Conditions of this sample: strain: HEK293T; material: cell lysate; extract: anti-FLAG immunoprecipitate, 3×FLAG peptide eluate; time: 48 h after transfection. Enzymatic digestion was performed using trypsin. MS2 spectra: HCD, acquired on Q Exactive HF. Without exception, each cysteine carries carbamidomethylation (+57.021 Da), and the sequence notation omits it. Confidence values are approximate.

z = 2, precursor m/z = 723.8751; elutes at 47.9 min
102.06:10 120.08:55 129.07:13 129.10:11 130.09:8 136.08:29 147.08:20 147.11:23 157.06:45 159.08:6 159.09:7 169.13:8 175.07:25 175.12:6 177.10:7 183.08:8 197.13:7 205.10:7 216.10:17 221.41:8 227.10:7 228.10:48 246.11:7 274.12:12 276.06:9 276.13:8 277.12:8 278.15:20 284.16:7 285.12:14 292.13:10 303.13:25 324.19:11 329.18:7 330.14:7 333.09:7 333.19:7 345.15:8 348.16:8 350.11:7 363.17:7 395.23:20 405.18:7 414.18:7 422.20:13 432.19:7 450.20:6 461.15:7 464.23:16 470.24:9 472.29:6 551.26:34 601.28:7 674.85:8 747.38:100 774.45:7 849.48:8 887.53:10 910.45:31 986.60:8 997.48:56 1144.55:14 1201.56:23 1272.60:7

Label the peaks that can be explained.
147.11 is y1 +K | 333.19 is y2 +W | 774.45 is y6 | 887.53 is y7 +L | 986.60 is y8 +V | 276.06 is b2 +CD | 333.09 is b3 +G | 461.15 is b4 +Q | 129.10 is y1-H2O | 130.09 is y1-NH3 | 997.48 is b9-H2O | 159.09 is immonium W

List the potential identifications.
CDGQVLLTQVWK
P(correct): 0.99
Other possibilities: none in contention

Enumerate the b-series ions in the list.
b2, b3 and b4.

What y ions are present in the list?
y1, y2, y6, y7 and y8.

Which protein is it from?
FERM, ARHGEF and pleckstrin domain-containing protein 2 (FARP2, O94887), residues 64 to 75.